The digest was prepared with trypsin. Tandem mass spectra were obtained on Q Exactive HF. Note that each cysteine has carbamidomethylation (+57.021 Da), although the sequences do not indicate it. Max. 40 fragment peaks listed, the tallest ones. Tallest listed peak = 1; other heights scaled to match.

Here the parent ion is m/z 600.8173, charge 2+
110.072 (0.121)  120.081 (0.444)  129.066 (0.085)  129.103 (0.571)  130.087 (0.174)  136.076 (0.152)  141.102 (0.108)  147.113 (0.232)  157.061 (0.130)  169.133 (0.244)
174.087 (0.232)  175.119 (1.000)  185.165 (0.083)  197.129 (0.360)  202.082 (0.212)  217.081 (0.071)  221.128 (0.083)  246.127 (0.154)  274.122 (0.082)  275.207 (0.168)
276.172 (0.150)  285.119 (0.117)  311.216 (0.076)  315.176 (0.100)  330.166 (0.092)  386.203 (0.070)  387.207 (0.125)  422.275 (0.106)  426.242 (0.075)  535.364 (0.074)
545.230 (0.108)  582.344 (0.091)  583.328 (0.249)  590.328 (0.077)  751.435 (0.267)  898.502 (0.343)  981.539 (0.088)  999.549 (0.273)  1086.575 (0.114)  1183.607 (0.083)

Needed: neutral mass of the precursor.
1199.620 Da, which is the difference m/z − 1.00728 multiplied by 2.

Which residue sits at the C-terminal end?
Lysine (K)

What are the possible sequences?
NSTFSELFKK (99%)

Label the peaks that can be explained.
129.103 y1-H2O, 120.081 immonium F, 898.502 y7, 999.549 y8, 751.435 y6, 174.087 a2, 147.113 y1, 202.082 b2, 130.087 y1-NH3, 275.207 y2, 285.119 b3-H2O, 1086.575 y9, 422.275 y3, 330.166 internal-SEL, 981.539 y8-H2O, 535.364 y4

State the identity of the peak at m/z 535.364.
The identity of the m/z 535.364 peak is y4: the last 4 residues (LFKK), charge 1+.

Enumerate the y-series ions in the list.
y1, y2, y3, y4, y6, y7, y8 and y9.